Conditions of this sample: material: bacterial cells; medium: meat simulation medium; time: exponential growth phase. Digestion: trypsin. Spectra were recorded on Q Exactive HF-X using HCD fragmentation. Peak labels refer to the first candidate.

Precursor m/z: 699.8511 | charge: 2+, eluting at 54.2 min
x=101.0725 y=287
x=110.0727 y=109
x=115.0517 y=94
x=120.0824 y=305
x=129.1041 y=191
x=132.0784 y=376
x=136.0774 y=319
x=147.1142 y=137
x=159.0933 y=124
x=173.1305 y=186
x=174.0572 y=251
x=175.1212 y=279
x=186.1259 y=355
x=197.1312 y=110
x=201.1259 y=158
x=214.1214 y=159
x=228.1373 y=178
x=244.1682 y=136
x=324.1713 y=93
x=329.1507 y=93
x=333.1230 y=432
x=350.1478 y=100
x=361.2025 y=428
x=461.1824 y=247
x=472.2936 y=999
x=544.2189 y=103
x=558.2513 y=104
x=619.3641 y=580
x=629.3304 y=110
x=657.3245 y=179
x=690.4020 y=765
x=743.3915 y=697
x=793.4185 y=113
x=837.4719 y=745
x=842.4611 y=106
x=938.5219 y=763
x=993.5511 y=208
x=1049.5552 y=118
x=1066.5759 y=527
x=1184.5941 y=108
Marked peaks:
mz,ion
175.1212,y1 +R
472.2936,y4 +PTV
619.3641,y5 +F
690.4020,y6 +A
837.4719,y7 +F
938.5219,y8 +T
1066.5759,y9 +Q
333.1230,b2 +NW[+31.9898]
461.1824,b3 +Q
1049.5552,y9-NH3
544.2189,b4-H2O
173.1305,TV-CO internal
201.1259,TV internal
101.0725,imm Q
120.0824,imm F
159.0933,imm W
Proposed sequence: NW[+31.9898]QTFAFPTVR
Estimated confidence: 90%
PTMs: dioxidation on W2
Molecular formula: C65H91N17O18
Theoretical neutral mass: 1397.6728 Da
Share of listed intensity explained: 58%
Bonds covered: 7 of 10
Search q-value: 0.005